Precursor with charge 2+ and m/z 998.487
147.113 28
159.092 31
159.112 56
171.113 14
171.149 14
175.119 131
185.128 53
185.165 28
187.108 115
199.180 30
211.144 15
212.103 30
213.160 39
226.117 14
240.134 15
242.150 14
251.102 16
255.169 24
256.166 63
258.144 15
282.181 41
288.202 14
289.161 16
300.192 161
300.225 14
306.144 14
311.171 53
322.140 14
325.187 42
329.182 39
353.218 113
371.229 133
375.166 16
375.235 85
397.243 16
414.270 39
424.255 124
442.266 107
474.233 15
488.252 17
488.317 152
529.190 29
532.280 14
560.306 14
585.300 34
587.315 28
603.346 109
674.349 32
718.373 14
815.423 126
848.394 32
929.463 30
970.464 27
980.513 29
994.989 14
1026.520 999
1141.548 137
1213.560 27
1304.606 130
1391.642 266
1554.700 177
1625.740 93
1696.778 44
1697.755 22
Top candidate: SVLAAYSYDPNPDDISIR
Chance of being right: 35%
Not ruled out: SVLAAYSYDPNPDDISLR (confidence 30%); SVLAAYSYDPNPDDLSIR (confidence 30%)
Assigned peaks for the first candidate:
159.11,a2
175.12,y1
185.13,internal LA
185.17,internal VL-CO
187.11,b2
212.10,internal PN
213.16,internal VL
251.10,internal YS
256.17,internal LAA
282.18,b3-H2O
288.20,y2
300.19,b3
306.14,internal AAY
322.14,internal AYS
353.22,b4-H2O
371.23,b4
375.24,y3
414.27,a5
424.26,b5-H2O
442.27,b5
488.32,y4
529.19,internal YSYD
587.32,b6-H2O
603.35,y5
674.35,b7-H2O
718.37,y6
815.42,y7
929.46,y8
1026.52,y9
1141.55,y10
1304.61,y11
1391.64,y12
1554.70,y13
1625.74,y14
1696.78,y15

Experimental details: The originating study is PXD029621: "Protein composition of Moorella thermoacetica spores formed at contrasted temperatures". Source species: Moorella thermoacetica ATCC 39073. The sample: strain: ATCC 39073; material: spores; treatment: sporulation at 55 °C; medium: meat liver agar; extract: total spore protein extract. Digestion enzyme: trypsin. The instrument was Exactive Plus, and the fragmentation method was HCD.